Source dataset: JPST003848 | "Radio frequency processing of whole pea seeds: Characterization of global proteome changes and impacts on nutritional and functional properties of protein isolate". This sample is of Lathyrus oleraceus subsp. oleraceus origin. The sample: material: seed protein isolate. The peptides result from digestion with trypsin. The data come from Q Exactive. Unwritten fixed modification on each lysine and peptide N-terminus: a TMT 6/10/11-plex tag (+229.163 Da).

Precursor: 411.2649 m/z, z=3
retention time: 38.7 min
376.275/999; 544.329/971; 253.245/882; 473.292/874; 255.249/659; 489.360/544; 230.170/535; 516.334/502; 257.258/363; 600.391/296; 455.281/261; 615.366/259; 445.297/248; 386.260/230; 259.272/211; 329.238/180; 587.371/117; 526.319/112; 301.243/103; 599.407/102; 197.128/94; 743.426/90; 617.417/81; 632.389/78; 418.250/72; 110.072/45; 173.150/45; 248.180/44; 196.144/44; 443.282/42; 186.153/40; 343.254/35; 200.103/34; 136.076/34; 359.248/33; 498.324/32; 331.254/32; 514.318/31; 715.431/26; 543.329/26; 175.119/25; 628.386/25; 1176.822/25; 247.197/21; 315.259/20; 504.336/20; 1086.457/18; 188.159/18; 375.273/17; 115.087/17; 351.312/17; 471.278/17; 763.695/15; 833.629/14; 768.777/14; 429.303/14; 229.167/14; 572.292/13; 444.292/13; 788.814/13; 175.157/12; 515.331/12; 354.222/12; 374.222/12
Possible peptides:
1. VGSAAQLK (leaning)
2. VGSAAQIK (doubtful)
The sequence fits with Ile and with Leu.
Peak assignments (top candidate): y1 (376.275), b4 (544.329), b3 (473.292), y2 (489.360), intact tag (230.170), a4 (516.334), y3-NH3 (600.391), b3-H2O (455.281), b5 (615.366), a3 (445.297), b2 (386.260), b1 (329.238), a5 (587.371), b4-H2O (526.319), a1 (301.243), y3-H2O (599.407), b6 (743.426), y3 (617.417), internal AQ (200.103), y1-NH3 (359.248), a6 (715.431)